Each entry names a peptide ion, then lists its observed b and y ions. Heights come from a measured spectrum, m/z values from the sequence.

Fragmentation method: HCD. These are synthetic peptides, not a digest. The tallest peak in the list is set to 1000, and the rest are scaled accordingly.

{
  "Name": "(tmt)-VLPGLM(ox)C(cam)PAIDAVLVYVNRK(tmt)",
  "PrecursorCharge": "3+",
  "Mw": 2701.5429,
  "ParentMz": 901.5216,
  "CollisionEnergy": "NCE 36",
  "mz": [329.239,376.276,442.323,454.779,504.314,596.397,610.390,645.908,646.420,703.422,709.481,745.488,759.964,844.009,856.516,908.552,924.024,997.542,1007.620,1016.547,1082.595,1120.704,1131.121,1184.637,1187.663,1219.772,1290.810,1405.836,1518.921,1687.010],
  "ab": [840,360,1000,30,50,120,40,360,210,50,240,90,60,490,150,320,190,40,230,220,80,340,330,50,100,100,220,300,100,140],
  "label": ["b1","y1","b2","y5++","y6++","b4","y8++","y9++","y3","y10++","b5","y4","y11++","y13++","b6","y5","y14++","y15++","y6","b7","y17++","y7","y18++","b9","y19++","y8","y9","y10","y11","y13"]
}

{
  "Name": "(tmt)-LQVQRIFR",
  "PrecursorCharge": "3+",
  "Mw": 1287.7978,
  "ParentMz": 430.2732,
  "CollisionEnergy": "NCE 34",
  "mz": [175.119,218.139,296.190,322.187,343.254,360.219,409.753,427.774,435.271,471.313,473.783,484.316,557.850,570.381,591.373,698.440,719.431],
  "ab": [590,20,50,310,400,40,60,590,460,1000,210,220,250,280,10,50,10],
  "label": ["y1","y3++","y4++","y2","b1","y5++","y6++","b5++","y3","b2","y7++","b6++","b7++","b3","y4","b4","y5"]
}

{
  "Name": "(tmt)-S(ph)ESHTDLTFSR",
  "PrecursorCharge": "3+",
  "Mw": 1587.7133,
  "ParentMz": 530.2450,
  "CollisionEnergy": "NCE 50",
  "mz": [175.119,262.151,375.655,397.169,409.219,483.692,510.267,526.211,613.243,623.351,738.378,839.426],
  "ab": [1000,220,60,230,270,90,410,70,50,580,260,200],
  "label": ["y1","y2","b4++","b1","y3","b6++","y4","b2","b3","y5","y6","y7"]
}

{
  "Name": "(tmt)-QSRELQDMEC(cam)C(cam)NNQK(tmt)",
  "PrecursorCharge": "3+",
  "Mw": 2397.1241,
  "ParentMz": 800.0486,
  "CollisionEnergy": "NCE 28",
  "mz": [301.185,358.229,365.706,376.276,422.248,446.729,486.277,504.334,526.744,543.791,601.362,609.311,618.377,673.832,730.405,732.420,753.848,833.863,834.871,890.884,892.451,899.392,947.906,971.547,1011.935,1020.959,1052.481,1086.574,1181.524,1312.565,1346.657],
  "ab": [20,50,60,220,30,40,60,120,50,1000,20,100,120,260,20,110,140,80,20,100,100,20,70,20,80,40,90,30,40,110,30],
  "label": ["b3++","b1","b4++","y1","b5++","y5++","b6++","y2","y6++","b7++","b3","b8++","y3","b9++","b4","y4","b10++","b11++","y11++","b12++","y5","y12++","b13++","b6","b14++","y14++","y6","b7","y7","y8","b9"]
}

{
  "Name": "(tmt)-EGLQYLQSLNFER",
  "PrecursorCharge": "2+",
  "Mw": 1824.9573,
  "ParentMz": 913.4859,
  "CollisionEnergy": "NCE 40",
  "mz": [175.119,304.162,359.213,416.234,451.230,529.318,565.273,657.377,678.357,765.389,820.440,893.448,933.524,1006.532,1061.583,1148.615,1169.595,1297.654,1375.742,1410.738,1467.759],
  "ab": [690,90,440,550,110,520,100,1000,90,130,680,120,290,120,150,70,140,90,20,40,150],
  "label": ["y1","y2","b1","b2","y3","b3","y4","b4","y5","y6","b5","y7","b6","y8","b7","b8","y9","y10","b10","y11","y12"]
}

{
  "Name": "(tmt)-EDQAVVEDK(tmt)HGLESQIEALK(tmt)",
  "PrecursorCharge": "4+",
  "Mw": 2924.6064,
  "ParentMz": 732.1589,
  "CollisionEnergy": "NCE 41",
  "mz": [245.184,359.213,376.276,474.240,489.360,537.291,556.298,560.397,593.993,602.298,637.007,666.018,673.335,689.440,708.704,736.904,746.399,772.404,802.524,805.433,833.944,871.472,890.486,930.582,955.007,998.523,1000.515,1017.614,1062.552,1115.542],
  "ab": [30,90,1000,350,530,140,340,690,140,360,230,140,660,630,90,390,10,380,190,90,70,80,50,20,50,20,40,30,30,140],
  "label": ["y2++","b1","y1","b2","y2","b10+++","b11+++","y3","b12+++","b3","b13+++","b14+++","b4","y4","b15+++","b9++","b16+++","b5","y5","b10++","b11++","b6","b12++","y6","b13++","b14++","b7","y7","b15++","b8"]
}

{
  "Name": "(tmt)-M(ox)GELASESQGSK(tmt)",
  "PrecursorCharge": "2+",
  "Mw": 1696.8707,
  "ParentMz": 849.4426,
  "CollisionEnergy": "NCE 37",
  "mz": [376.276,377.206,434.227,463.308,520.329,563.270,648.388,676.354,735.420,747.391,834.423,864.462,951.494,963.465,1022.532,1050.497,1135.616,1178.556,1235.578,1264.658,1321.680],
  "ab": [710,250,50,390,870,280,420,160,1000,180,100,520,960,100,850,50,520,50,20,130,680],
  "label": ["y1","b1","b2","y2","y3","b3","y4","b4","y5","b5","b6","y6","y7","b7","y8","b8","y9","b9","b10","y10","y11"]
}

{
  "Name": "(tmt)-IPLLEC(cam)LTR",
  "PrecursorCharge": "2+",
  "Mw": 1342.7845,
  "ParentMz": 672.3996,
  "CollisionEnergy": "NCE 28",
  "mz": [175.119,343.254,389.251,501.276,549.281,553.391,666.475,678.324,791.408,795.518,904.492,955.548,1001.545,1068.632,1169.680],
  "ab": [60,1000,10,40,100,20,30,20,30,90,20,20,990,30,30],
  "label": ["y1","b1","y3","y8++","y4","b3","b4","y5","y6","b5","y7","b6","y8","b7","b8"]
}